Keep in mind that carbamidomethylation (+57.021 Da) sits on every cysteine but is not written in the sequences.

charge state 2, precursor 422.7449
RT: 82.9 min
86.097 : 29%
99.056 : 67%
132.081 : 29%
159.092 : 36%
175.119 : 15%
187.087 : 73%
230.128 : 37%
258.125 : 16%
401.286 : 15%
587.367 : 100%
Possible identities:
- WANVAKR, probable
Modifications: none; Elemental formula: C38H61N13O9; Theoretical neutral mass: 843.4715 Da; Mass error: +4.4 ppm; Bond coverage: 2 of 6; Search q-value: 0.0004
Fragment matches:
| m/z | ion |
|---|---|
| 159.092 | Imm-W |
| 175.119 | y1 |
| 230.128 | a2 |
| 258.125 | b2 |
| 587.367 | y5 |

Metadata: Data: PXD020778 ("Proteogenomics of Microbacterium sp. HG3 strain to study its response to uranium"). Biological source: Microbacterium sp. Sample details: strain: HG3. The peptides result from digestion with trypsin. Instrument for these spectra: Q Exactive HF.